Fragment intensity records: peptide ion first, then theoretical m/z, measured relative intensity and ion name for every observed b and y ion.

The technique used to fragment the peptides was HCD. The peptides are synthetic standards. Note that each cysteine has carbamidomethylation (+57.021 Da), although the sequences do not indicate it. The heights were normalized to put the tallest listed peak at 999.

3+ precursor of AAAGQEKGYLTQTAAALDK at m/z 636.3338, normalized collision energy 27
136.074 190 imm. Y
143.081 363 b2
147.113 165 y1
214.119 135 b3
262.140 149 y2
271.140 48 b4
375.224 134 y3
409.224 92 y8^2+
438.714 79 b9^2+
446.261 202 y4
459.748 180 y9^2+
495.256 68 b10^2+
517.298 290 y5
545.780 72 b11^2+
588.335 525 y6
609.809 97 b12^2+
656.336 73 b7
660.333 107 b13^2+
689.383 999 y7
690.380 330 y13^2+
695.852 63 b14^2+
754.901 167 y14^2+
817.441 556 y8
818.931 95 y15^2+
847.441 485 y16^2+
876.421 400 b9
880.944 90 b18^2+
882.960 427 y17^2+
918.479 600 y18^2+
918.489 600 y9
989.505 253 b10
1031.573 108 y10
1251.658 130 y12

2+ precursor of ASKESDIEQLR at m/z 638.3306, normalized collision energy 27
159.076 44 b2
175.119 96 y1
287.171 135 b3
288.203 42 y2
416.214 292 b4
416.262 80 y3
503.246 62 b5
545.304 207 y4
551.275 29 b10^2+
559.296 932 y9^2+
602.812 485 y10^2+
618.273 128 b6
658.388 312 y5
731.357 58 b7
773.415 233 y6
860.447 974 y7
988.458 22 b9
989.490 999 y8
1101.542 31 b10
1117.585 81 y9

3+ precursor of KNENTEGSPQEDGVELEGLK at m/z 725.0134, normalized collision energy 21
147.113 73 y1
317.218 62 y3
394.232 19 y7^2+
430.691 51 b8^2+
446.261 60 y4
479.217 32 b9^2+
480.256 24 y9^2+
543.247 136 b10^2+
559.345 75 y5
607.768 114 b11^2+
657.333 999 y12^2+
665.281 106 b12^2+
688.388 208 y6
693.792 88 b13^2+
700.849 44 y13^2+
716.321 323 b6
743.326 74 b14^2+
773.342 76 b7
787.456 67 y7
807.848 54 b15^2+
844.477 194 y8
860.374 642 b8
864.390 37 b16^2+
928.911 40 b17^2+
959.504 259 y9
1085.486 61 b10
1088.547 193 y10
1313.658 30 y12

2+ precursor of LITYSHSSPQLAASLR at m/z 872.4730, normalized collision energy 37
175.119 290 y1
227.175 236 b2
328.223 133 b3
375.235 132 y3
517.309 107 y5
583.817 156 y11^2+
855.505 589 y8
942.537 502 y9
1029.569 999 y10
1166.628 369 y11
1253.660 390 y12
1517.771 117 y14

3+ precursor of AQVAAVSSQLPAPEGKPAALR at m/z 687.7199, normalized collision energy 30
175.119 250 y1
200.103 923 b2
299.171 379 b3
370.208 145 b4
441.246 135 b5
469.775 293 y9^2+
505.293 37 y10^2+
527.330 189 y5
540.314 35 b6
553.819 467 y11^2+
610.362 152 y12^2+
674.391 49 y13^2+
712.446 65 y7
717.907 193 y14^2+
761.423 430 y15^2+
810.957 259 y16^2+
842.437 44 b9
846.476 233 y17^2+
881.994 361 y18^2+
931.528 294 y19^2+
938.542 252 y9
1106.632 999 y11
1219.716 57 y12

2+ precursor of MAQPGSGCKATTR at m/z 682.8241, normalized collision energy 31
175.119 41 y1
203.085 85 b2
331.143 150 b3
377.214 31 y3
469.230 48 y9^2+
517.756 849 y10^2+
581.785 82 y11^2+
617.304 61 y12^2+
793.398 75 y7
880.431 32 y8
937.452 102 y9
1034.505 999 y10

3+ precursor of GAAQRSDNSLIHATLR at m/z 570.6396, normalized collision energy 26
129.066 19 b2
175.119 59 y1
200.103 21 b3
288.203 9 y2
299.177 655 y5^2+
355.719 207 y6^2+
389.251 120 y3
400.686 22 b8^2+
412.261 50 y7^2+
444.202 141 b9^2+
455.777 35 y8^2+
460.288 465 y4
484.263 11 b5
500.744 116 b10^2+
512.799 135 y9^2+
557.286 57 b11^2+
570.312 411 y10^2+
597.347 999 y5
613.828 12 y11^2+
625.815 271 b12^2+
661.334 89 b13^2+
686.322 132 b7
691.879 23 y12^2+
710.431 372 y6
711.858 28 b14^2+
755.908 47 y13^2+
768.400 19 b15^2+
791.426 76 y14^2+
800.365 39 b8
823.515 62 y7
887.397 208 b9
910.547 19 y8
1000.481 350 b10
1113.565 285 b11

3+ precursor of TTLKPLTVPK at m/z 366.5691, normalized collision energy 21
147.113 52 y1
203.103 324 b2
222.644 20 y4^2+
244.166 474 y2
271.171 8 b5^2+
327.713 140 y6^2+
343.234 111 y3
378.237 11 b7^2+
391.760 207 y7^2+
444.282 182 y4
448.302 472 y8^2+
498.826 747 y9^2+
557.366 37 y5
654.419 999 y6
755.466 70 b7
782.513 82 y7
854.535 13 b8

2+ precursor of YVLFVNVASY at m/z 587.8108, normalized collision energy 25
182.081 674 y1
263.139 368 b2
269.113 999 y2
340.150 123 y3
376.223 157 b3
439.219 23 y4
523.292 119 b4
553.262 60 y5
622.360 85 b5
652.330 21 y6
736.403 209 b6
835.471 236 b7
906.508 116 b8
912.483 57 y8
993.540 53 b9

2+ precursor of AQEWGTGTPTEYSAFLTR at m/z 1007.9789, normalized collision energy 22
175.119 47 y1
200.103 109 b2
276.167 93 y2
329.146 195 b3
389.251 111 y3
515.225 108 b4
536.319 71 y4
572.246 97 b5
607.356 50 y5
673.294 107 b6
694.388 93 y6
730.315 60 b7
750.870 45 y14^2+
831.363 264 b8
843.910 330 y15^2+
857.452 95 y7
908.431 213 y16^2+
972.460 16 y17^2+
986.494 52 y8
1087.542 16 y9
1158.506 14 b11
1184.595 999 y10
1285.642 150 y11
1321.570 19 b12
1342.664 339 y12
1443.711 144 y13
1479.639 22 b14
1500.733 397 y14
1626.707 25 b15
1686.812 61 y15
1815.855 38 y16

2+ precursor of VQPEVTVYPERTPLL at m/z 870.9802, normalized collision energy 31
228.134 454 b2
245.186 12 y2
342.239 71 y3
443.286 24 y4
454.230 54 b4
494.777 11 y8^2+
553.298 49 b5
599.388 60 y5
654.346 35 b6
728.430 26 y6
753.414 23 b7
757.417 290 y13^2+
805.433 9 b14^2+
825.483 979 y7
916.477 15 b8
988.546 999 y8
1087.615 279 y9
1188.662 581 y10
1287.731 244 y11
1298.674 8 b11
1399.722 31 b12
1416.773 52 y12
1513.826 614 y13

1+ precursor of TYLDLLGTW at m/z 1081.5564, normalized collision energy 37
205.097 166 y1
265.118 999 b2
306.145 94 y2
363.166 7 y3
378.202 183 b3
493.229 440 b4
606.313 56 b5